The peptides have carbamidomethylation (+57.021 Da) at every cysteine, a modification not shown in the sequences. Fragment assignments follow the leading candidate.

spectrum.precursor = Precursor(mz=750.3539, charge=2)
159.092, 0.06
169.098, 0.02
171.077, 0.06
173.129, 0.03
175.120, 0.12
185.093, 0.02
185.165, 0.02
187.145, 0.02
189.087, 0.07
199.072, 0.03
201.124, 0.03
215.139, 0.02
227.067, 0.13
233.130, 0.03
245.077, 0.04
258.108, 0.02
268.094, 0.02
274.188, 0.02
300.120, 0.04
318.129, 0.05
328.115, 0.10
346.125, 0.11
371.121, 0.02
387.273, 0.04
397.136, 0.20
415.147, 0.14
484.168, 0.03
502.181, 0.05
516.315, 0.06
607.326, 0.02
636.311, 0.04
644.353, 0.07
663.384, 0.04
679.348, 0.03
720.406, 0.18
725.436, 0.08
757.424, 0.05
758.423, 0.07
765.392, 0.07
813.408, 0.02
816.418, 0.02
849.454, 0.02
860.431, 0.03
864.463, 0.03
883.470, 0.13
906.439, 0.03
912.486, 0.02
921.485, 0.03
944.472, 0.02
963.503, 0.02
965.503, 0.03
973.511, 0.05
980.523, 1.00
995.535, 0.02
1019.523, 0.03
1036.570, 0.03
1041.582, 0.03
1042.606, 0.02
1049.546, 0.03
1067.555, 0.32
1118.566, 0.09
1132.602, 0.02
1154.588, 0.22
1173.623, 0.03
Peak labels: 175.12 y1, 274.19 y2, 387.27 y3, 516.32 y4, 663.38 y5, 720.41 y6, 883.47 y7, 980.52 y8, 1067.56 y9, 1154.59 y10, 245.08 b2, 346.13 b3, 963.50 y8-17, 1049.55 y9-18, 227.07 b2-18, 328.12 b3-18, 415.15 b4-18, 502.18 b5-18, 318.13 a3, 171.08 internal TS-18, 185.09 internal SP, 189.09 internal TS
Peptide: (+42.01)-SDTSSPYGFELVR, 99%
Precursor mass error: -0.5 ppm | Backbone bonds with an ion: 11 of 12 | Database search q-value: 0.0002 | Species: Streptomyces rimosus | Order not shown by the fragments: S1-D2

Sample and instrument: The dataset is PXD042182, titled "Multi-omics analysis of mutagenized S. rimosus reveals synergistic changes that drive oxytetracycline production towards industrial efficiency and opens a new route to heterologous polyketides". The sample originates from Streptomyces rimosus subsp. rimosus. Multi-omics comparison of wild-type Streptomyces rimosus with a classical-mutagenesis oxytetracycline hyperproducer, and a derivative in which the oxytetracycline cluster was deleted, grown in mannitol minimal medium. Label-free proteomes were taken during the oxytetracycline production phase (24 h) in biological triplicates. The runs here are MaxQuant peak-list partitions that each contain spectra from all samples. Conditions of this sample: material: cells. Digestion of the proteins employed trypsin. Instrument for these spectra: Q Exactive HF. The peak lists were processed by MaxQuant, which moves fragments of known charge to their 1+ m/z.